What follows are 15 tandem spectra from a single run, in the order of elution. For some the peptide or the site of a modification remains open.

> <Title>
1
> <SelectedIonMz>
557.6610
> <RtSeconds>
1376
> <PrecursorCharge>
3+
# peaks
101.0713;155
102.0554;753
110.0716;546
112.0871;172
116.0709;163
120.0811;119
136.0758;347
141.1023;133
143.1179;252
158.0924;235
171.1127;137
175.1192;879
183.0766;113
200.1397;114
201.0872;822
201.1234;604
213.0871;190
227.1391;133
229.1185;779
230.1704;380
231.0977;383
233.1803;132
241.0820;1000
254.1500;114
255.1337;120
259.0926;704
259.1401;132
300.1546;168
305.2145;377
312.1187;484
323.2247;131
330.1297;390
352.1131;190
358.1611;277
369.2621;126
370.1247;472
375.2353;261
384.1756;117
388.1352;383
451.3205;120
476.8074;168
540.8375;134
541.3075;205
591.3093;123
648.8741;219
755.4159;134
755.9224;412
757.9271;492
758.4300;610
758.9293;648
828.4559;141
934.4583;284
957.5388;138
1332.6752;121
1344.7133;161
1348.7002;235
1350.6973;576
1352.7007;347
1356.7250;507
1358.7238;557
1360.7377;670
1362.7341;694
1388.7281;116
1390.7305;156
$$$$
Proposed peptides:
- (tmtpro)-K(tmtpro)SQQSEVTR | 70%
Observed mass: 1669.961 Da
What each peak is:
immonium Q	101.07
immonium E	102.06
immonium R-NH3	112.09
y1-NH3	158.09
y1	175.12
y2-NH3	259.14
cleaved tag	305.21
b1++	369.26
y3	375.24
b3++	476.81
b4++	540.84
y5	591.31
b6++	648.87
y8	934.46

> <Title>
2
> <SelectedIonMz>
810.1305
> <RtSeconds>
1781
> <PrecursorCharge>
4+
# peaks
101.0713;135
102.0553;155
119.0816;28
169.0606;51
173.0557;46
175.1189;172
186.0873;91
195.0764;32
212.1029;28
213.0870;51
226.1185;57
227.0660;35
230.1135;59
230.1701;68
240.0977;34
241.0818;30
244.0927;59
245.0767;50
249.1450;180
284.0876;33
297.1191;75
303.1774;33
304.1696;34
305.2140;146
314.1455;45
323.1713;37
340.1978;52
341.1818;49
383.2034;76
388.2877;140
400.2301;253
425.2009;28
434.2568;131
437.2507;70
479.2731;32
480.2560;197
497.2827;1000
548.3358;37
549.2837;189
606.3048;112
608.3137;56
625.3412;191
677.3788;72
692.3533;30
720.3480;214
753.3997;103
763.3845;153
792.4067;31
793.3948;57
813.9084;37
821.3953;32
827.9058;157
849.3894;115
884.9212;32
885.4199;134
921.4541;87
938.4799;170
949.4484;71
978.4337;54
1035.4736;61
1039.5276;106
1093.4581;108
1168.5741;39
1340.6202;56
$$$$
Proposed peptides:
- (tmtpro)-EDGNEEDK(tmtpro)EN(deam)QGDETQGQQPPQR | 90%
- (tmtpro)-EDGNEEDK(tmtpro)ENQ(deam)GDETQGQQPPQR | 5%
Same sequence; the site is what is uncertain.
Modified residues: a TMTpro tag on the N-terminus, a TMTpro tag on K8 and deamidation on N10; Share of listed intensity explained: 87%; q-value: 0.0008; Observed mass: 3236.493 Da; Residues the ladder does not order: G12-D13, Q16-G17
What each peak is under the best match:
immonium Q	101.07
immonium E	102.06
internal DG	173.06
y1	175.12
internal QG	186.09
internal TQ-H2O	212.10
internal QP	226.12
internal ED-H2O	227.07
internal TQ	230.11
internal NE	244.09
internal ED	245.08
y4++	249.15
y2	303.18
cleaved tag	305.21
internal QGQ	314.15
internal QPP	323.17
y3-NH3	383.20
y3	400.23
b1	434.26
y4-H2O	479.27
y4-NH3	480.26
y4	497.28
internal DK(tmtpro)	548.34
b2	549.28
b3	606.30
y5-NH3	608.31
y5	625.34
internal EDK(tmtpro)	677.38
a4	692.35
b4	720.35
y6	753.40
b8++	763.38
internal DK(tmtpro)EN(deam)	792.41
y7-NH3	793.39
a5	821.40
b9++	827.91
b5	849.39
b10++	885.42
y8-NH3	921.45
y8	938.48
b11++	949.45
b6	978.43
b13++	1035.47
y9	1039.53
b7	1093.46
y10	1168.57
y12	1340.62

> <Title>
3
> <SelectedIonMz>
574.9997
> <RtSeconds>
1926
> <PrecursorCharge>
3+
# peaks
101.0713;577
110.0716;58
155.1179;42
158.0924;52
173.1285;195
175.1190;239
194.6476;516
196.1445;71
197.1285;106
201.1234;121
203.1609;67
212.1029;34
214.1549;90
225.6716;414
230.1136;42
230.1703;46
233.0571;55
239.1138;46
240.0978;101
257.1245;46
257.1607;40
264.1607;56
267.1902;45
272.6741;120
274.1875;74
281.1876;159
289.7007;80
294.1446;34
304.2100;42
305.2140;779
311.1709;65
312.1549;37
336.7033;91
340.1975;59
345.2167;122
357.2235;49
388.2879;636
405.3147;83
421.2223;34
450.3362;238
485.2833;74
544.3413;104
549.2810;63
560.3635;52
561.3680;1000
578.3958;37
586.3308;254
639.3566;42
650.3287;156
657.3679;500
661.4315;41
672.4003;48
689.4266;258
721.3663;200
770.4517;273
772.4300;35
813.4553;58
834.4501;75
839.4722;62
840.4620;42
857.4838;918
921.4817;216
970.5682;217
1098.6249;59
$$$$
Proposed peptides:
- K(tmtpro)QQISLATQM(ox)VR | 65%
- (tmtpro)-KQQISLATQM(ox)VR | 35%
Same sequence; the site is what is uncertain.
Observed mass: 1721.977 Da
What each peak is under the best match:
immonium Q	101.07
y1-NH3	158.09
y1	175.12
y2-NH3	257.16
b2-NH3++	272.67
y2	274.19
b2++	281.19
cleaved tag	305.21
b3-NH3++	336.70
b3++	345.22
y3-CH4SO	357.22
a1	405.31
y3	421.22
y4-CH4SO	485.28
b2-NH3	544.34
y4	549.28
b2	561.37
y5-CH4SO	586.33
y5	650.33
y6-CH4SO	657.37
a3	661.43
b3-NH3	672.40
b3	689.43
y6	721.37
y7-CH4SO	770.45
y7	834.45
y8-CH4SO	857.48
y8	921.48
y9-CH4SO	970.57
y10-CH4SO	1098.62

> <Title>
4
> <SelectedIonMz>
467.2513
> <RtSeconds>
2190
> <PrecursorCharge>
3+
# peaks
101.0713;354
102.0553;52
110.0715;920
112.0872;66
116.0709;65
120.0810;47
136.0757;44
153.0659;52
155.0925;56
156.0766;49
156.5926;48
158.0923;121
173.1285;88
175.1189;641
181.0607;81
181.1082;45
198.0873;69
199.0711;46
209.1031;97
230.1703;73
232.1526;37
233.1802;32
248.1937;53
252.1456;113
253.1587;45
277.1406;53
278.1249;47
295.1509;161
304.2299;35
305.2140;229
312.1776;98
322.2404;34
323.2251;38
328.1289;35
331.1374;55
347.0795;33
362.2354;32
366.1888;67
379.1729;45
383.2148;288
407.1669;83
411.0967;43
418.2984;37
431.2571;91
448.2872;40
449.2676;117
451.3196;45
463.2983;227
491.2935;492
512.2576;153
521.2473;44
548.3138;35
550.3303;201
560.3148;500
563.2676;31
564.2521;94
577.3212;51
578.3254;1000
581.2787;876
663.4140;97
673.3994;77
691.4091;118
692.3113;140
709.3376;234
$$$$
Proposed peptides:
- (tmtpro)-WSLQS(-h2o)EAHR | 90%
Modified residues: a TMTpro tag on the N-terminus and dehydration on S5; Share of listed intensity explained: 82%; Observed mass: 1398.732 Da; Residues the ladder does not order: none
What each peak is:
immonium Q	101.07
immonium E	102.06
immonium H	110.07
immonium R-NH3	112.09
y2++	156.59
y1-NH3	158.09
y1	175.12
internal S(-h2o)E-H2O	181.06
internal AH-CO	181.11
internal QS(-h2o)	198.09
internal S(-h2o)E	199.07
internal AH	209.10
y2-NH3	295.15
cleaved tag	305.21
y2	312.18
y3-NH3	366.19
y3	383.21
internal S(-h2o)EAH	407.17
a1	463.30
b1	491.29
y4	512.26
a2	550.33
b2-H2O	560.31
y5-H2O	563.27
y5-NH3	564.25
b2	578.33
y5	581.28
a3	663.41
b3-H2O	673.40
b3	691.41
y6-NH3	692.31
y6	709.34

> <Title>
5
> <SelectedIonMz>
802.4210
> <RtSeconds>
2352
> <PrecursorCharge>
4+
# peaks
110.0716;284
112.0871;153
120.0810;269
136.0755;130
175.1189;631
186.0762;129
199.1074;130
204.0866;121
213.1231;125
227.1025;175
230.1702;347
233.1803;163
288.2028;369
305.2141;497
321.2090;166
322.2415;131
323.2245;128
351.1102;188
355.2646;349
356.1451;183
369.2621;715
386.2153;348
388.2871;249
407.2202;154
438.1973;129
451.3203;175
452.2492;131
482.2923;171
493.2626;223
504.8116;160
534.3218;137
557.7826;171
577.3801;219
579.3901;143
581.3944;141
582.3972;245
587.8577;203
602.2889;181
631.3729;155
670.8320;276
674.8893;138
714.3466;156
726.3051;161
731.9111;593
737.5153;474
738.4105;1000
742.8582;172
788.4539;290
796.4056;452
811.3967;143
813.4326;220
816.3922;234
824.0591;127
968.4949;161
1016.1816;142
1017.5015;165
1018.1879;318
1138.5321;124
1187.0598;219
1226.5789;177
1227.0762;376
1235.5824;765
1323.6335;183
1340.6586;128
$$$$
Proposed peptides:
- (tmtpro)-K(tmtpro)PPGGESSNLFGSPEEATPSSRPNR | 99%
Modified residues: a TMTpro tag on the N-terminus and a TMTpro tag on K1; Share of listed intensity explained: 59%; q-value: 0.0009; Observed mass: 3205.655 Da; Cleavage: one end was not made by the enzyme; Residues the ladder does not order: G4-E6, P14-E15, A17-T18, P19-R22, P23-N24
What each peak is:
immonium R-NH3	112.09
immonium F	120.08
y1	175.12
internal TP	199.11
internal PE	227.10
cleaved tag	305.21
internal PEE	356.15
b1++	369.26
y3	386.22
y7++	407.22
internal PPGGE	438.20
y9++	493.26
y10++	557.78
b6++	587.86
b7++	631.37
y12++	670.83
b8++	674.89
y13++	714.35
b9++	731.91
b1	737.52
y14++	742.86
b10++	788.45
y7-NH3	796.41
y7	813.43
y15++	816.39
y24+++	824.06
y9-NH3	968.49
y22++	1138.53
y23++	1187.06
y11-NH3	1226.58
y24-NH3++	1227.08
y24++	1235.58
y12-NH3	1323.63
y12	1340.66

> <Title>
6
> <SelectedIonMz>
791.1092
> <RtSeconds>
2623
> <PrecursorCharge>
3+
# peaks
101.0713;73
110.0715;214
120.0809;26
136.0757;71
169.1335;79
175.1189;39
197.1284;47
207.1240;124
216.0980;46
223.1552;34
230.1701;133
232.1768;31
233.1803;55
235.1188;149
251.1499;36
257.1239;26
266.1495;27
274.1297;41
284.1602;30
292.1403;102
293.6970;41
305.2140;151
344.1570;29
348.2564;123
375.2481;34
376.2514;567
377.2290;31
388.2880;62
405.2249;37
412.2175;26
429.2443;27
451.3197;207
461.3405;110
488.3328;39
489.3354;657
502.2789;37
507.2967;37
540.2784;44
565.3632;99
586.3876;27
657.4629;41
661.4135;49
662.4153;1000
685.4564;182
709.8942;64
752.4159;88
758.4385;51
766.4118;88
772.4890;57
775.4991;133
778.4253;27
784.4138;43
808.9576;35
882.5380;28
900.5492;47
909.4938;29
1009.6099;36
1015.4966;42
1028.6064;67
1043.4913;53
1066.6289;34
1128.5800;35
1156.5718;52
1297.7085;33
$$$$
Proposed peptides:
- (tmtpro)-AIPVSQQM(ox)EGPHLPNK(tmtpro) via the M+1 peak | 99%
Modified residues: a TMTpro tag on the N-terminus, oxidation on M8 and a TMTpro tag on K16; Share of listed intensity explained: 78%; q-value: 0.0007; Observed mass: 2370.306 Da (M+1 peak); Residues the ladder does not order: M8-E9, P11-H12
What each peak is:
immonium Q	101.07
immonium H	110.07
internal PV-CO	169.13
internal PV	197.13
internal PH-CO	207.12
internal SQ	216.10
internal HL-CO	223.16
internal PH	235.12
internal HL	251.15
internal QQ	257.12
internal PVS-H2O	266.15
internal PVS	284.16
internal GPH	292.14
cleaved tag	305.21
internal SQQ	344.16
a1	348.26
b1	376.25
internal GPHL	405.22
internal PVSQ	412.22
y1	451.32
a2	461.34
b2	489.34
internal PVSQQ	540.28
y2	565.36
b3	586.39
a4	657.46
y3	662.42
b4	685.46
b5	772.49
y4	775.50
b6-H2O	882.54
b6	900.55
y6	1009.61
b7	1028.61
y7	1066.63
b10-CH4SO	1297.71

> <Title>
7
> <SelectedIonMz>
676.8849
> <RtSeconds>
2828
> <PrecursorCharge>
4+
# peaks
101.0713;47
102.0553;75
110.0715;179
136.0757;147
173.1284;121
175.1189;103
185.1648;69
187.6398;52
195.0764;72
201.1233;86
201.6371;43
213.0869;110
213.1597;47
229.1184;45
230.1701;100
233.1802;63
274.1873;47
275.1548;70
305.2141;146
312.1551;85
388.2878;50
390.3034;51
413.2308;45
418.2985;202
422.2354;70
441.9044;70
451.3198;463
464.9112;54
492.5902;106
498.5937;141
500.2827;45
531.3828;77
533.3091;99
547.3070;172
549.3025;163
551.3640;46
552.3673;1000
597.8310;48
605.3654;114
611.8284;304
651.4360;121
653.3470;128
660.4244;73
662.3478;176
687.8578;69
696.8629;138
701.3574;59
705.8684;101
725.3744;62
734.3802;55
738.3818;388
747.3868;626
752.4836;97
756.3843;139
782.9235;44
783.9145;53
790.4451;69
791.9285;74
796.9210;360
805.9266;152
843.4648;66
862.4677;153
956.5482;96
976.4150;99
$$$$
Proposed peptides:
- (tmtpro)-LSGGHSLHETSTVLVETVTK(tmtpro) via the M+1 peak | 99%
Modified residues: a TMTpro tag on the N-terminus and a TMTpro tag on K20; Share of listed intensity explained: 64%; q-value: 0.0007; Observed mass: 2703.510 Da (M+1 peak); Residues the ladder does not order: S2-S6, T12-V13, V15-E16
What each peak is:
immonium E	102.06
immonium H	110.07
internal SL-CO	173.13
internal VL-CO	185.16
internal SL	201.12
internal VL	213.16
internal VE	229.12
cleaved tag	305.21
a1	390.30
b6-H2O++	413.23
b1	418.30
b6++	422.24
b10+++	441.90
y1	451.32
b8++	547.31
y2	552.37
b9++	611.83
y3	651.44
b10-H2O++	653.35
b10++	662.35
b11-H2O++	696.86
b11++	705.87
b12-H2O++	747.39
y4	752.48
b13-H2O++	796.92
b13++	805.93
b6	843.46
b14++	862.47
b7	956.55

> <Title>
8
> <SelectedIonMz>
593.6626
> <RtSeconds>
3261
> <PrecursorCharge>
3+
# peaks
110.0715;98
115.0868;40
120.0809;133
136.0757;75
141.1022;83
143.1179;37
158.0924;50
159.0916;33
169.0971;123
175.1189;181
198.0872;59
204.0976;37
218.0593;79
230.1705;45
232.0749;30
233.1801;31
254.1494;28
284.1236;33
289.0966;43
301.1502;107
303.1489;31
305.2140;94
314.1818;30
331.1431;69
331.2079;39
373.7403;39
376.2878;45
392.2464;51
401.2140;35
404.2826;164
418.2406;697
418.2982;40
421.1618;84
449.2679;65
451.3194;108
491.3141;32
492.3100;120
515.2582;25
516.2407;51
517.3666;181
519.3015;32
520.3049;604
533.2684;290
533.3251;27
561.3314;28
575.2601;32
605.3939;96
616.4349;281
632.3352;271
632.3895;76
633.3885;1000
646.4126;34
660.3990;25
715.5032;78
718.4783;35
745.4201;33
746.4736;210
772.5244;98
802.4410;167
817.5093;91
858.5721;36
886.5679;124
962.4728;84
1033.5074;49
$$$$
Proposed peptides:
- (tmtpro)-SGALLAC(cam)GIVN(deam)SGVR | 99%
Modified residues: a TMTpro tag on the N-terminus, carbamidomethylation on C7 and deamidation on N11; Share of listed intensity explained: 64%; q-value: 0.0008; Observed mass: 1777.966 Da; Residues the ladder does not order: G13-V14
What each peak is:
y1-NH3	158.09
y1	175.12
internal C(cam)G	218.06
internal AC(cam)	232.07
internal AC(cam)G	289.10
cleaved tag	305.21
y3-NH3	314.18
internal C(cam)GI	331.14
y3	331.21
b1	392.25
y4-NH3	401.21
y4	418.24
b2	449.27
a3	492.31
y5-H2O	515.26
y5-NH3	516.24
b3	520.30
y5	533.27
a4	605.39
y6	632.34
b4	633.39
a5	718.48
y7	745.42
b5	746.47
y8	802.44
b6	817.51
y9	962.47
y10	1033.51

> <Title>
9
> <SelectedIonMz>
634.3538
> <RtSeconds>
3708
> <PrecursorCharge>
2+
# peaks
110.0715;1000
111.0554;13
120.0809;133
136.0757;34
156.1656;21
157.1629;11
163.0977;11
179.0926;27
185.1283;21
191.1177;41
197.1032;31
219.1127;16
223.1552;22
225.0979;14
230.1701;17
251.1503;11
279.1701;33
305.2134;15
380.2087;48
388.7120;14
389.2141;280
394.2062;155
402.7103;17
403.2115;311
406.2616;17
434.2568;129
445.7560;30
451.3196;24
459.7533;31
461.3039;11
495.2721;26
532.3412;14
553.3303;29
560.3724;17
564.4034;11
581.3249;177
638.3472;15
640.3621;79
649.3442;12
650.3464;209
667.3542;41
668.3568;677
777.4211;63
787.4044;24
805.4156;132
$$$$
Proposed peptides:
- (tmtpro)-EFSHIAFL | 95%
Modified residues: a TMTpro tag on the N-terminus; Share of listed intensity explained: 84%; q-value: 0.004; Observed mass: 1266.693 Da; Cleavage: one end was not made by the enzyme; Residues the ladder does not order: F7-L8
What each peak is:
immonium H	110.07
immonium F	120.08
internal IA	185.13
internal AF-CO	191.12
internal SH-CO	197.10
internal AF	219.11
internal HI-CO	223.16
internal SH	225.10
internal HI	251.15
y2	279.17
cleaved tag	305.21
b4-H2O++	394.21
b4++	403.21
a1	406.26
b1	434.26
b5++	459.75
b6++	495.27
a2	553.33
b2	581.32
a3	640.36
b3-H2O	650.35
b3	668.36
a4	777.42
b4-H2O	787.40
b4	805.42

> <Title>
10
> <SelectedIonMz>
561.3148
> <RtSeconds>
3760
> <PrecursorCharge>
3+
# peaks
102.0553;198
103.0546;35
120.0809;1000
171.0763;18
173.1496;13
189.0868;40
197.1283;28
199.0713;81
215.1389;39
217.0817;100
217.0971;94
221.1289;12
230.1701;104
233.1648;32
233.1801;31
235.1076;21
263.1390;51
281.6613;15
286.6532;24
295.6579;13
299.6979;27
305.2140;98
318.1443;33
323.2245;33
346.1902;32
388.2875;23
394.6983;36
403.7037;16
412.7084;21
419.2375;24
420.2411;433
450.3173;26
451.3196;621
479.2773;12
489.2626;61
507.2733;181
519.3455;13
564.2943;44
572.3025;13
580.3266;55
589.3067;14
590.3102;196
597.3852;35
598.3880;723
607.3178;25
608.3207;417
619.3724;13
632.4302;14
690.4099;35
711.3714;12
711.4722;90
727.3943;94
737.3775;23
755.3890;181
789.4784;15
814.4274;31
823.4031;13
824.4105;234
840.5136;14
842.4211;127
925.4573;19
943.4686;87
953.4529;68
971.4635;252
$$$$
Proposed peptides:
- (tmtpro)-N(deam)STFSEIFK(tmtpro) | 99%
Modified residues: a TMTpro tag on the N-terminus, deamidation on N1 and a TMTpro tag on K9; Share of listed intensity explained: 86%; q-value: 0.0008; Observed mass: 1680.923 Da; Residues the ladder does not order: none
What each peak is:
immonium E	102.06
immonium F	120.08
internal ST-H2O	171.08
internal ST	189.09
internal SE-H2O	199.07
internal SE	217.08
internal FS-H2O	217.10
internal FS	235.11
y2++	299.70
cleaved tag	305.21
b1	420.24
y1	451.32
a2	479.28
b2-H2O	489.26
b2	507.27
a3	580.33
b3-H2O	590.31
y2	598.39
b3	608.32
y3	711.47
a4	727.39
b4-H2O	737.38
b4	755.39
a5	814.43
b5-H2O	824.41
y4	840.51
b5	842.42
a6	943.47
b6-H2O	953.45
b6	971.46

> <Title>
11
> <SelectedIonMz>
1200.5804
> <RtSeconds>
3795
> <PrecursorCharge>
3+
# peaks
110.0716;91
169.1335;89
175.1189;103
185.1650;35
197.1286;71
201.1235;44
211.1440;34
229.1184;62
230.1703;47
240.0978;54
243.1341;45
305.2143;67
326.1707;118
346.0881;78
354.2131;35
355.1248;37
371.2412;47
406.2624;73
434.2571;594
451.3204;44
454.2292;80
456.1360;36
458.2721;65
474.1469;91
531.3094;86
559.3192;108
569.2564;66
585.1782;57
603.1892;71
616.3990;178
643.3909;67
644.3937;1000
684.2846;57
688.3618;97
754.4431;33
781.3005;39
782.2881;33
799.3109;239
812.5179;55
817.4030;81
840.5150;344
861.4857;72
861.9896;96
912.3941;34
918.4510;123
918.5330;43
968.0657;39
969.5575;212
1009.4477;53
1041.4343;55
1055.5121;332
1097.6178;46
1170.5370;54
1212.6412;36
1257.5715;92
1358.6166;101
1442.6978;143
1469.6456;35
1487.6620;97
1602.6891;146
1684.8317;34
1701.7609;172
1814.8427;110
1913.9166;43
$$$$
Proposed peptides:
- (tmtpro)-EPLPVEQDDDIEVIVDETSDHTEETSPVR via the M+2 peak | 99%
Modified residues: a TMTpro tag on the N-terminus; Share of listed intensity explained: 83%; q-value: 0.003; Observed mass: 3598.719 Da (M+2 peak); Residues the ladder does not order: P4-V5, I11-E12, P27-V28
What each peak is:
immonium H	110.07
internal PV-CO	169.13
y1	175.12
internal PV	197.13
internal VE-CO	201.12
internal PL	211.14
internal VE	229.12
internal IE	243.13
cleaved tag	305.21
internal PVE	326.17
internal DDD	346.09
y3-NH3	354.21
y3	371.24
a1	406.26
b1	434.26
internal PVEQ	454.23
y4	458.27
internal QDDD	474.15
b2	531.31
y5	559.32
internal PVEQD	569.26
a3	616.40
b3	644.39
internal PVEQDD	684.28
y6	688.36
a5	812.52
y7	817.40
b5	840.52
y8	918.45
b6	969.56
y9	1055.51
b7	1097.62
y10	1170.54
b8	1212.64
y11	1257.57
y12	1358.62
b10	1442.70
y13-H2O	1469.65
y13	1487.66
y14	1602.69
b12	1684.83
y15	1701.76
y16	1814.84
y17	1913.92

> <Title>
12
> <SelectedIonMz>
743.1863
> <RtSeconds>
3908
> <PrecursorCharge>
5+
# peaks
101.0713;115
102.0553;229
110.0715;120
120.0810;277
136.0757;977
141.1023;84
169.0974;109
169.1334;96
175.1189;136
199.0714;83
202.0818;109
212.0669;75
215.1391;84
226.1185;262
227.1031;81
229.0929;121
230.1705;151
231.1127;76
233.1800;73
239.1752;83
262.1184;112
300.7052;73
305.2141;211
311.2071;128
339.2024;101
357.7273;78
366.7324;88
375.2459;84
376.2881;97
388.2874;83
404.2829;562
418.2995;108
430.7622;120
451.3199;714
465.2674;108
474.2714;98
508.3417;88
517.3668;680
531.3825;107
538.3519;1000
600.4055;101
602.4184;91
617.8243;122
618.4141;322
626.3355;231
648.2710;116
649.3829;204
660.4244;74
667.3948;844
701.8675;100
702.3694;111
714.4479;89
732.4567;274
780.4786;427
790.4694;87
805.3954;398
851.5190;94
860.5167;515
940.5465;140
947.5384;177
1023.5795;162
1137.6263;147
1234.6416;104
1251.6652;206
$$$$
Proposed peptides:
- (tmtpro)-VITNQYNNPAGLYSSENISNFNNALESK(tmtpro) via the M+2 peak | 90%
Modified residues: a TMTpro tag on the N-terminus and a TMTpro tag on K28; Share of listed intensity explained: 71%; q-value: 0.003; Observed mass: 3710.895 Da (M+2 peak); Residues the ladder does not order: P9-N23
What each peak is:
immonium Q	101.07
immonium E	102.06
immonium F	120.08
immonium Y	136.08
internal PA-CO	141.10
internal PA	169.10
internal SN	202.08
internal IT	215.14
internal PAG	226.12
internal NN	229.09
internal NF	262.12
cleaved tag	305.21
internal PAGL	339.20
a1	376.29
b1	404.28
y1	451.32
b2	517.37
y2	538.35
b3-H2O	600.41
b3	618.41
y3-H2O	649.38
y3	667.39
b4-H2O	714.45
b4	732.46
y4	780.48
y5	851.52
b5	860.52
b6	1023.58
b7	1137.63
b8-NH3	1234.64
b8	1251.67

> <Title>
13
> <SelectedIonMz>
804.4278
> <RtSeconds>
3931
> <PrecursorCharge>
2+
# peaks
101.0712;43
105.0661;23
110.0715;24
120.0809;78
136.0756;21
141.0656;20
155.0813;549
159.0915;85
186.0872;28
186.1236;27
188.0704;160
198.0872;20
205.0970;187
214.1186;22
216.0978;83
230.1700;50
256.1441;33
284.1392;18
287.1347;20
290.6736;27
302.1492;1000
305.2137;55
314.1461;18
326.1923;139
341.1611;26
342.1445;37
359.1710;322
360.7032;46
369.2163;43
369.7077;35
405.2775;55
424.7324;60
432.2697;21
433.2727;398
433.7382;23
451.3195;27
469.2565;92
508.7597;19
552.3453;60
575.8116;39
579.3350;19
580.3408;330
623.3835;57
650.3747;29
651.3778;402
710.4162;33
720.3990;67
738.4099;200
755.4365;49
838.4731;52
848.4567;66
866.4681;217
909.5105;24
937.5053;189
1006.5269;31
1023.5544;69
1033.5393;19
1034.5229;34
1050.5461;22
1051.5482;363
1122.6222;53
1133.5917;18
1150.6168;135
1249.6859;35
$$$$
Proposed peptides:
- (tmtpro)-QFASQANVVGPW | 99%
Modified residues: a TMTpro tag on the N-terminus; Share of listed intensity explained: 83%; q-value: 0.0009; Observed mass: 1606.841 Da; Cleavage: one end was not made by the enzyme; Residues the ladder does not order: none
What each peak is:
immonium Q	101.07
immonium F	120.08
internal GP	155.08
immonium W	159.09
internal AN	186.09
internal NV-CO	186.12
internal SQ-H2O	198.09
y1	205.10
internal NV	214.12
internal SQ	216.10
y2-H2O	284.14
internal ASQ	287.13
y2	302.15
cleaved tag	305.21
internal QAN	314.15
y3-H2O	341.16
y3	359.17
a1	405.28
b1	433.27
a2	552.35
b2	580.34
a3	623.38
b3	651.38
a4	710.42
b4-H2O	720.40
b4	738.41
a5	838.47
b5-H2O	848.46
b5	866.47
a6	909.51
b6	937.51
a7	1023.55
b7-H2O	1033.54
b7-NH3	1034.52
b7	1051.55
a8	1122.62
b8-NH3	1133.59
b8	1150.62
b9	1249.69

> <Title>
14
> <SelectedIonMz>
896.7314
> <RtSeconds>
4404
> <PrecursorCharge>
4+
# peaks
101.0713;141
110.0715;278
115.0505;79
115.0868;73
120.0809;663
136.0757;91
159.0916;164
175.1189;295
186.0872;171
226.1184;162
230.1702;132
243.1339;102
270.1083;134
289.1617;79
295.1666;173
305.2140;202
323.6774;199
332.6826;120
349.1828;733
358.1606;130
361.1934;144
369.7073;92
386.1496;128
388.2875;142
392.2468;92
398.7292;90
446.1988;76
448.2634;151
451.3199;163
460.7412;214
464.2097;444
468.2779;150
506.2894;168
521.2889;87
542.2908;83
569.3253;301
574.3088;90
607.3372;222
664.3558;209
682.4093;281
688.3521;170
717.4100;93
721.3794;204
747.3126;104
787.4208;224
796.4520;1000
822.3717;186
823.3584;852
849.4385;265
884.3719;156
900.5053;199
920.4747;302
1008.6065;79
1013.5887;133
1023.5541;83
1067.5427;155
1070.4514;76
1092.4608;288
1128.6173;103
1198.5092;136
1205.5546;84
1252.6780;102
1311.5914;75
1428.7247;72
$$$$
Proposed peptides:
- (tmtpro)-YTLNVLEDLGDGQK(tmtpro)ANDDIIVNWVNR via the M+1 peak | 99%
Modified residues: a TMTpro tag on the N-terminus and a TMTpro tag on K14; Share of listed intensity explained: 32%; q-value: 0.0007; Observed mass: 3582.896 Da (M+1 peak); Residues the ladder does not order: V5-L6, E7-D8, L9-D11, G12-K14, A15-D17, W23-V24
What each peak is:
immonium Q	101.07
immonium Y	136.08
immonium W	159.09
y1	175.12
y2	289.16
cleaved tag	305.21
internal LED	358.16
b1	468.28
b2	569.33
y4	574.31
b3	682.41
y5	688.35
y6	787.42
b4	796.45
y7	900.51
b6	1008.61
y8	1013.59
y15++	1023.55
y9	1128.62
b8	1252.68
y12	1428.72

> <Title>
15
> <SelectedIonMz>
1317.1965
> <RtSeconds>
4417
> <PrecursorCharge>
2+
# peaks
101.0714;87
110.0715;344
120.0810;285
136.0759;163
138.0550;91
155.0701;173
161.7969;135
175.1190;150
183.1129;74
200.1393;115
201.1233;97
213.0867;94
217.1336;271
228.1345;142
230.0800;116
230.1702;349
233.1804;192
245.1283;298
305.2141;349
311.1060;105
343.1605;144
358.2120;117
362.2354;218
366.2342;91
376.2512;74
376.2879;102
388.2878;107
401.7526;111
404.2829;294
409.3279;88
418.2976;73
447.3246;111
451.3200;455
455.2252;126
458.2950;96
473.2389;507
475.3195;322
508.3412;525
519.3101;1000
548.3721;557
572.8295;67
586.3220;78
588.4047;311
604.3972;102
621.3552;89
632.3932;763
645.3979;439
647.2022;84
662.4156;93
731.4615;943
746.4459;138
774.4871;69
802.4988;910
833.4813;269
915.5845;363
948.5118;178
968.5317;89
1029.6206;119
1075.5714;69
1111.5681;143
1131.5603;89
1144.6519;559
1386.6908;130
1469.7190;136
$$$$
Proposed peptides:
- (tmtpro)-GIIWGEDTLM(ox)EYLENPK(tmtpro) via the M+1 peak | 99%
Modified residues: a TMTpro tag on the N-terminus, oxidation on M10 and a TMTpro tag on K17; Share of listed intensity explained: 18%; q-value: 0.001; Observed mass: 2632.378 Da (M+1 peak); Residues the ladder does not order: G5-D7, T8-E14
What each peak is:
immonium Y	136.08
cleaved tag	305.21
b1	362.24
a2	447.32
y1	451.32
b2	475.32
y2	548.37
b3	588.40
y3	662.42
b4	774.49
b7	1075.57

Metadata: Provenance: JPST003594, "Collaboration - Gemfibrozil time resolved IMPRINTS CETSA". Species sampled: Homo sapiens. Time-resolved IMPRINTS-CETSA (thermal shift proteomics) study of PC3 prostate cancer cells treated with 1 mM gemfibrozil, to find proteins whose thermal stability changes over time after treatment. DMSO control and four treatment times (30 min, 2 h, 6 h, 12 h) in three biological replicates were TMT16-multiplexed per heating temperature and fractionated before LC-MS. Digest: trypsin. The fragmentation method was HCD, and the measurements were made on Q Exactive.